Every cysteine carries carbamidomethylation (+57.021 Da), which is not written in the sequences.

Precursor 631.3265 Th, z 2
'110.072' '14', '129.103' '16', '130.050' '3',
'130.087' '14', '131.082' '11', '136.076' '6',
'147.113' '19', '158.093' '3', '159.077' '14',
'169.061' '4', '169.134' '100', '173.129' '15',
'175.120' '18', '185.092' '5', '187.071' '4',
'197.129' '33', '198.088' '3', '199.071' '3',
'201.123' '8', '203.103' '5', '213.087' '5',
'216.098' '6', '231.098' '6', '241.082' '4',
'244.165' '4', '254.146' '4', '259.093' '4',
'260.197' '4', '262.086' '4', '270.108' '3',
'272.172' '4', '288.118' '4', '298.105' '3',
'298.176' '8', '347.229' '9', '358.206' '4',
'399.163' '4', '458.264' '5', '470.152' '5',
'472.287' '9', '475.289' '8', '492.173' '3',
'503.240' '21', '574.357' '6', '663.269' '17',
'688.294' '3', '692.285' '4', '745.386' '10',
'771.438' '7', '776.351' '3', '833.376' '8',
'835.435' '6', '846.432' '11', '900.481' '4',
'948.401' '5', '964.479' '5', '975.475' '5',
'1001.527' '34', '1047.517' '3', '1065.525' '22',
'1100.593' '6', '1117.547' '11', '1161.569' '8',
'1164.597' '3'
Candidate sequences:
  PVTENM[Oxidation]VQSIK (0.99)
Monoisotopic mass: 1260.6384 Da | Explained intensity: 61%
Peak assignments: a2 = 169.13, y9-CH4SO = 1001.53, b2 = 197.13, y9 = 1065.53, y1 = 147.11, y1-H2O = 129.10, internal VT-CO = 173.13, y1-NH3 = 130.09, y3 = 347.23, y4 = 475.29, internal VT = 201.12, b3 = 298.18, y7-CH4SO = 771.44, internal TE = 231.10, y10-CH4SO = 1100.59, y5 = 574.36, y7 = 835.44, internal QS = 216.10, internal TE-H2O = 213.09, internal TE-CO = 203.10, y4-NH3 = 458.26, y8 = 964.48, y2 = 260.20, y8-CH4SO = 900.48, internal NM[Oxidation] = 262.09, y10 = 1164.60, internal TENM[Oxidation] = 492.17, y9-H2O = 1047.52, internal QS-H2O = 198.09, b6 = 688.29

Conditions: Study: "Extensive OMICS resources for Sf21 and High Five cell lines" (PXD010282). Species in the dataset: Spodoptera frugiperda and Trichoplusia ni. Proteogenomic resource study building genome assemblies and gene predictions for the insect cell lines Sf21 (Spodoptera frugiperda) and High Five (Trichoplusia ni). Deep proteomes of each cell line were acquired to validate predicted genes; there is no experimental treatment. Experimental condition: strain: Sf21; material: cells; extract: tryptic peptides, high pH reversed-phase prefractionated; method: MaxQuant Andromeda peak list, HCD FTMS. Proteins were subjected to digestion with trypsin. Multiply charged fragments may be listed at their singly charged m/z, since the data were charge-deconvoluted.